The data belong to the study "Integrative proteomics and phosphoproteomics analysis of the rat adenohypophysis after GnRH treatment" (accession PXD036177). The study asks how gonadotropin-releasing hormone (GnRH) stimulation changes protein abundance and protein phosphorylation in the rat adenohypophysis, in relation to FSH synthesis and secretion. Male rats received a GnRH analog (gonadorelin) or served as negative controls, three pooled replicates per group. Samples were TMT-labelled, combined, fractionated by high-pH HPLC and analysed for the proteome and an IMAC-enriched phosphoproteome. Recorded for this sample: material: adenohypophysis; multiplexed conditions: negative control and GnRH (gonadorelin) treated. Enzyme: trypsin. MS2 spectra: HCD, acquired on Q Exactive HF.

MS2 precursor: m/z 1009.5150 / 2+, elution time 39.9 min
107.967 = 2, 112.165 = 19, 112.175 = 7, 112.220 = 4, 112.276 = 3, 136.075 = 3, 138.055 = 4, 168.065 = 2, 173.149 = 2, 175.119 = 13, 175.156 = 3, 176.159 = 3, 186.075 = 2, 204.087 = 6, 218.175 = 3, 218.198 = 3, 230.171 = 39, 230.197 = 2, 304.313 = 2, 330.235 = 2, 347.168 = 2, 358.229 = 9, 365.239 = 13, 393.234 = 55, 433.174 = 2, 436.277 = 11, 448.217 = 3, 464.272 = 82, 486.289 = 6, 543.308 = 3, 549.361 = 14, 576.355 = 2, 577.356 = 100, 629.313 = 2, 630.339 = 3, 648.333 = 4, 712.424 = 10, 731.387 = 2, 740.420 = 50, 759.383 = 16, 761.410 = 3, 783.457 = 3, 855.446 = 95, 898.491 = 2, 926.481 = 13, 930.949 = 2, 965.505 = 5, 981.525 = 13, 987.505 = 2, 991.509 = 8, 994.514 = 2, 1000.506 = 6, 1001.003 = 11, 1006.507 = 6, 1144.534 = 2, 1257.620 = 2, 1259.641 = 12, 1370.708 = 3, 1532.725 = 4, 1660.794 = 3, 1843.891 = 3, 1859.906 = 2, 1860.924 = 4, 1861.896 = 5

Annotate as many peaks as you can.
y1 (175.119), y3 (347.168), y4 (448.217), y6 (648.333), y7 (761.410), y11 (1259.641), y14 (1532.725), y15 (1660.794), b1 (358.229), b2 (486.289), b3 (543.308), b4 (630.339), b5 (759.383), b8 (1144.534), b9 (1257.620), b10 (1370.708), b15 (1843.891), a1 (330.235), a5 (731.387), precursor-H2O++ (1000.506), precursor-NH3++ (1001.003), intact tag (230.171)

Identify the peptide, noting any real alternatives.
- [TMT6plex]-QQGSEPC[Carbamidomethyl]QILSLTGDR | very strong

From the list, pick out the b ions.
b1, b2, b3, b4, b5, b8, b9, b10 and b15.

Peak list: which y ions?
y1, y3, y4, y6, y7, y11, y14 and y15.